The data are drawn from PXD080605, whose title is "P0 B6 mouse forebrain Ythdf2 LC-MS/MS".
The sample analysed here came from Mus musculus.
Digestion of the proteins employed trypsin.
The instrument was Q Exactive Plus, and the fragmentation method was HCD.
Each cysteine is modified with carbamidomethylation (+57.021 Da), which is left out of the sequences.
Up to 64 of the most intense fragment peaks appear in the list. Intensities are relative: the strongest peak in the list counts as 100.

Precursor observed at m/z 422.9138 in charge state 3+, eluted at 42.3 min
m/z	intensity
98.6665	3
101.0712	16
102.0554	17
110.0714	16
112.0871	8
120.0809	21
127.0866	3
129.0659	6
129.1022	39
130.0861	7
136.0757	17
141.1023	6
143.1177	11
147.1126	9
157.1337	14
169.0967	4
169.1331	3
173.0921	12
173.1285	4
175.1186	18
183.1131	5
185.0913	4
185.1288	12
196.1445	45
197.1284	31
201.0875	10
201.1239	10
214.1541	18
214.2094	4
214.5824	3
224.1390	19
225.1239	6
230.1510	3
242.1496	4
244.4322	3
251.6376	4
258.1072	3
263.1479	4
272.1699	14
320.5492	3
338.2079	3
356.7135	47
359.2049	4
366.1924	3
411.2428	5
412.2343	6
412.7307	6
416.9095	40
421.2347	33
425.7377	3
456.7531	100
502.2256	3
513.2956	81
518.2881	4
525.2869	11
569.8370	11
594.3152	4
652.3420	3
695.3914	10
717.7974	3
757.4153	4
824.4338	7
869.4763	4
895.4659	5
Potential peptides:
1. QLLAEGINRPR (0.99)
Modifications: none | Theoretical neutral mass: 1265.7204 Da | Share of listed intensity explained: 63% | Backbone bonds with an ion: 7 of 10 | From protein: DNA topoisomerase 3-beta-1 (Top3b, Q9Z321)
Explained peaks:
98.6665	3	?
101.0712	16	a1
102.0554	17	Imm-E
110.0714	16	?
112.0871	8	Imm-R-NH3
120.0809	21	?
127.0866	3	?
129.0659	6	?
129.1022	39	?
130.0861	7	?
136.0757	17	?
141.1023	6	?
143.1177	11	?
147.1126	9	?
157.1337	14	int(LA-CO)
169.0967	4	?
169.1331	3	?
173.0921	12	int(AE-CO)
173.1285	4	?
175.1186	18	y1
183.1131	5	?
185.0913	4	?
185.1288	12	int(LA)
196.1445	45	?
197.1284	31	?
201.0875	10	int(AE)
201.1239	10	?
214.1541	18	a2
214.2094	4	?
214.5824	3	?
224.1390	19	b2-H2O
225.1239	6	b2-NH3
230.1510	3	?
242.1496	4	b2
244.4322	3	?
251.6376	4	?
258.1072	3	int(AEG)
263.1479	4	y4-NH3^2
272.1699	14	y2
320.5492	3	?
338.2079	3	b3-NH3
356.7135	47	y6^2
359.2049	4	?
366.1924	3	?
411.2428	5	y3-NH3
412.2343	6	?
412.7307	6	?
416.9095	40	p-H2O^3
421.2347	33	y7^2
425.7377	3	?
456.7531	100	y8^2
502.2256	3	?
513.2956	81	y9^2
518.2881	4	?
525.2869	11	y4-NH3
569.8370	11	y10^2
594.3152	4	?
652.3420	3	?
695.3914	10	y6-NH3
717.7974	3	?
757.4153	4	?
824.4338	7	y7-NH3
869.4763	4	?
895.4659	5	y8-NH3